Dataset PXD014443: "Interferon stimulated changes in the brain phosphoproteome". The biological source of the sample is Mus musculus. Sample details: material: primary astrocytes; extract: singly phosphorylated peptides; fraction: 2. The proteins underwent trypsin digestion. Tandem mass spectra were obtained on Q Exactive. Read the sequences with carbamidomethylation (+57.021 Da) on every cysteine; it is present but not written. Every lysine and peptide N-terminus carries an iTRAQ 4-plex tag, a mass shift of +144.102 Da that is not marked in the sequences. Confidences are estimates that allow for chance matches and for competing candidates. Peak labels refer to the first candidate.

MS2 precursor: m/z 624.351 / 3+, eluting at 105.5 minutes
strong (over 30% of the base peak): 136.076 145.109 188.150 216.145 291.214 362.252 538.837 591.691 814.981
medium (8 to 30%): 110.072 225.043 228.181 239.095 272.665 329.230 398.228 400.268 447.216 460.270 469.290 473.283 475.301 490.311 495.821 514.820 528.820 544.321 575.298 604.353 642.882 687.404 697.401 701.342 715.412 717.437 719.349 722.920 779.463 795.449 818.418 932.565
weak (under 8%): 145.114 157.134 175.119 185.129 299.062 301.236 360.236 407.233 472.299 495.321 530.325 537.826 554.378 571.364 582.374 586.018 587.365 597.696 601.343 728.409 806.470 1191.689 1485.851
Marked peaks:
| m/z | ion |
|---|---|
| 145.109 | cleaved tag |
| 157.134 | internal-LA-CO |
| 185.129 | internal-LA |
| 188.150 | a1 |
| 216.145 | b1 |
| 291.214 | y1 |
| 301.236 | a2 |
| 329.230 | b2 |
| 360.236 | internal-SK |
| 362.252 | y2 |
| 400.268 | b3 |
| 469.290 | b4-H3PO4 |
| 472.299 | y3-H2O |
| 473.283 | y3-NH3 |
| 490.311 | y3 |
| 495.321 | y6 2+ |
| 528.820 | b8-H3PO4 2+ |
| 530.325 | y7-NH3 2+ |
| 538.837 | y7 2+ |
| 582.374 | b5-H3PO4 |
| 587.365 | internal-SKLN |
| 591.691 | precursor-H3PO4 3+ |
| 604.353 | y4 |
| 687.404 | y10-H3PO4 2+ |
| 697.401 | b6-H3PO4 |
| 717.437 | y5 |
| 722.920 | y11-H3PO4 2+ |
| 779.463 | y12-H3PO4 2+ |
| 1191.689 | y8 |
ID: ALAS(+79.97)IDSKLNQAK
Posterior probability: 99%
Mods: phosphorylation on S4; Calculated mass: 1870.0290 Da; Matched intensity: 62%; Cleavages seen: 11 of 12; From protein: Vinculin (Vcl, Q64727); Position in protein: 269-281; Organism: Mus musculus; Measured neutral mass: 1870.031 Da